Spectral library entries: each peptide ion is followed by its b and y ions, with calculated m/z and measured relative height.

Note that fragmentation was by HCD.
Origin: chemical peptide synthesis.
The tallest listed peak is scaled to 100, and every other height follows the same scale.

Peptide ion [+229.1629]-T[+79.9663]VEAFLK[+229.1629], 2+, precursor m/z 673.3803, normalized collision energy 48
376.276 100 y1
411.184 11 b1
489.360 40 y2
636.428 21 y3
639.295 3 b3
707.465 15 y4
836.508 9 y5
935.576 3 y6

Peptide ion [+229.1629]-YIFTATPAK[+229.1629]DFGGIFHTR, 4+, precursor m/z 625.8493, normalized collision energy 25
280.651 1 y4(2+)
394.214 2 y7(2+)
413.226 4 y3
467.748 3 y8(2+)
506.318 6 b2
525.626 34 y12(3+)
559.309 10 y13(3+)
560.294 5 y4
582.988 1 y14(3+)
653.386 8 b3
703.891 4 y10(2+)
730.399 2 y6
739.409 7 y11(2+)
754.434 11 b4
783.950 3 b10(2+)
787.421 10 y7
787.936 100 y12(2+)
825.471 22 b5
838.460 11 y13(2+)
873.978 6 y14(2+)
914.506 3 b13(2+)
924.502 2 y15(2+)
926.518 12 b6
934.489 2 y8
971.048 1 b14(2+)
1049.516 2 y9

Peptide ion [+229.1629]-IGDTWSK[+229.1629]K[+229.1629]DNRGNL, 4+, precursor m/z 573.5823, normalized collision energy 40
132.102 4 y1
343.254 16 b1
400.276 7 b2
497.300 5 y9(3+)
515.303 88 b3
523.301 8 y7(2+)
535.331 8 b8(3+)
559.326 5 y10(3+)
573.310 100 y5
573.673 84 b9(3+)
593.009 41 y11(3+)
611.687 11 b10(3+)
616.350 19 b4
623.863 4 b7(2+)
631.351 3 y12(3+)
650.358 16 y13(3+)
745.446 11 y9(2+)
802.430 5 b5
889.010 3 y11(2+)
975.034 5 y13(2+)

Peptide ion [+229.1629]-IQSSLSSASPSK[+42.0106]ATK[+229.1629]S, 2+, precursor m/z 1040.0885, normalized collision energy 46
343.254 100 b1
463.308 22 y2
471.313 70 b2
558.345 35 b3
564.355 18 y3
635.393 17 y4
645.377 45 b4
758.461 16 b5
805.498 5 y5
845.493 17 b6
892.530 3 y6
932.525 10 b7
989.583 9 y7
1003.562 6 b8
1090.594 5 b9

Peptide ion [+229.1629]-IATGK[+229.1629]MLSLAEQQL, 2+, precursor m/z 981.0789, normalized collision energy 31
260.160 10 y2
343.254 23 b1
388.219 6 y3
414.291 14 b2
515.339 7 b3
517.262 2 y4
572.361 1 b4
587.375 21 b7(2+)
588.299 2 y5
630.891 33 b8(2+)
687.433 39 b9(2+)
722.952 53 b10(2+)
787.473 79 b11(2+)
788.415 1 y7
851.502 100 b12(2+)
915.532 83 b13(2+)
929.618 6 b5
1060.659 11 b6
1173.743 10 b7
1260.775 7 b8
1373.859 8 b9
1444.896 8 b10
1446.819 3 y11
1547.866 3 y12
1573.939 10 b11
1618.904 6 y13
1701.997 3 b12

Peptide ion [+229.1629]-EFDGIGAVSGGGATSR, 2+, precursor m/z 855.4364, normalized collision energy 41
175.119 58 y1
262.151 16 y2
359.213 91 b1
363.199 8 y3
434.236 5 y4
460.233 3 y11(2+)
491.257 7 y5
506.281 24 b2
548.279 8 y6
605.300 15 y7
621.308 100 b3
678.330 67 b4
692.332 19 y8
791.401 30 y9
848.435 48 b6
862.438 7 y10
919.459 63 y11
1018.541 8 b8
1032.543 5 y12
1089.565 72 y13
1105.573 2 b9
1162.594 2 b10
1204.592 6 y14
1219.616 2 b11
1276.637 2 b12
1351.660 9 y15

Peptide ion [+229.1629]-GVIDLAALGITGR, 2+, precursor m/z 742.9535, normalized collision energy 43
175.119 35 y1
232.140 12 y2
287.192 58 b1
333.188 12 y3
386.260 57 b2
446.272 5 y4
499.344 18 b3
503.294 14 y5
614.371 100 b4
616.378 10 y6
687.415 11 y7
727.455 39 b5
758.452 13 y8
798.492 44 b6
869.529 42 b7
871.536 64 y9
982.613 7 b8
986.563 14 y10
1039.635 16 b9
1099.647 12 y11
1152.719 1 b10
1198.715 4 y12

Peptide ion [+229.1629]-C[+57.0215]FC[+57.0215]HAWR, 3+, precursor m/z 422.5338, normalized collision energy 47
175.119 54 y1
285.151 3 y4(2+)
361.198 19 y2
390.201 100 b1
432.235 31 y3
537.269 15 b2
569.294 7 y4
697.300 4 b3
729.325 3 y5

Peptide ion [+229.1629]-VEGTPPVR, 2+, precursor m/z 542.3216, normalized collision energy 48
175.119 100 y1
274.187 3 y2
329.239 34 b1
371.240 9 y3
458.281 29 b2
468.293 47 y4
515.303 51 b3
569.341 3 y5
616.350 99 b4
626.362 28 y6
713.403 2 b5
755.405 11 y7